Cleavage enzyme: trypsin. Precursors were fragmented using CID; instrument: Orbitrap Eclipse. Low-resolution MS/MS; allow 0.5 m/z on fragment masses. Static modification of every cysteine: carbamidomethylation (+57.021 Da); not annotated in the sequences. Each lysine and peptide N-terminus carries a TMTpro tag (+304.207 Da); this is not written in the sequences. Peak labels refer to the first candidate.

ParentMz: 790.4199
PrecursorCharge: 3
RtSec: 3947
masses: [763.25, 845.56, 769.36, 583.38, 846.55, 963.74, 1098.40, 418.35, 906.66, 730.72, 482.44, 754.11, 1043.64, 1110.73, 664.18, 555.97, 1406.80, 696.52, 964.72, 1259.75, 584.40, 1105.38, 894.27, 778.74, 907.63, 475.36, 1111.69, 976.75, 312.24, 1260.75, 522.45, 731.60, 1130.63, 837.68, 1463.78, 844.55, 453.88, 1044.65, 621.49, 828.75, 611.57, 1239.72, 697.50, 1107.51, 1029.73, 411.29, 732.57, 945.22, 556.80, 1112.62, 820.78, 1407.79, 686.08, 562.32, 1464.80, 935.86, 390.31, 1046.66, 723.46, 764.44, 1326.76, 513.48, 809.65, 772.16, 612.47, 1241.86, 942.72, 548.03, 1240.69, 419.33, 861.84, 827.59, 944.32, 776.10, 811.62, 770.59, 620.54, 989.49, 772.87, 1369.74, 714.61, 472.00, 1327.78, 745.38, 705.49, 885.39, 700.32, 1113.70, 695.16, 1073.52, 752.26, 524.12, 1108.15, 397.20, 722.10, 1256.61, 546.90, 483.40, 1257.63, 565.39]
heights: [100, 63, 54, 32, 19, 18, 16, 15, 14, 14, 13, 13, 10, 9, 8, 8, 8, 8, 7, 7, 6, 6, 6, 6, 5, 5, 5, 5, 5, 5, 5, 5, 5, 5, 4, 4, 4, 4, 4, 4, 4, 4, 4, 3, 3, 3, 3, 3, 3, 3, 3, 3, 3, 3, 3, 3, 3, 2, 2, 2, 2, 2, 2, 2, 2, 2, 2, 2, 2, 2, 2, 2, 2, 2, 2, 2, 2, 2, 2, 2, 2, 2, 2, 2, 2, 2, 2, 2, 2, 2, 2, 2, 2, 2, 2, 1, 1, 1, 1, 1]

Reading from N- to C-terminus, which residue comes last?
R, arginine.

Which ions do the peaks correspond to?
312.24: y2, 390.31: a1, 411.29: y3, 418.35: b1, 419.33: b1 isotope, 453.88: y8^2+, 475.36: b2, 482.44: y4, 483.40: y4 isotope, 555.97: y10^2+, 583.38: y5, 584.40: y5 isotope, 664.18: y12^2+, 696.52: y6, 697.50: y6 isotope, 723.46: b12-18^2+, 730.72: b5, 731.60: b5 isotope, 754.11: y14-18^2+, 763.25: y14^2+, 809.65: y7, 837.68: b14^2+, 845.56: b6, 846.55: b6 isotope, 906.66: y8, 907.63: y8 isotope, 942.72: b7, 963.74: y9, 964.72: y9 isotope, 976.75: y19^2+, 1029.73: b18^2+, 1043.64: b8, 1044.65: b8 isotope, 1098.40: b19^2+, 1110.73: y10, 1111.69: y10 isotope, 1130.63: b9, 1239.72: y11, 1240.69: y11 isotope, 1259.75: b10, 1260.75: b10 isotope, 1326.76: y12, 1327.78: y12 isotope, 1406.80: b11, 1407.79: b11 isotope, 1463.78: b12, 1464.80: b12 isotope

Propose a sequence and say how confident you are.
IGPGTDPTSEM[Oxidation]GPLITAVHR
Assignment confidence: 99%

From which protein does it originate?
methylmalonate-semialdehyde dehydrogenase (CoA acylating) (mmsA, A0A5P2AV08), residues 314 to 333.

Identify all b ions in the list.
b1, b2, b5, b6, b7, b8, b9, b10, b11, b12, b14, b18 and b19.

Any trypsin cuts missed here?
There are none.

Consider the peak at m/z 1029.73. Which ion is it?
It is b18^2+ at m/z 1029.73: the first 18 residues (IGPGTDPTSEMGPLITAV), charge 2+.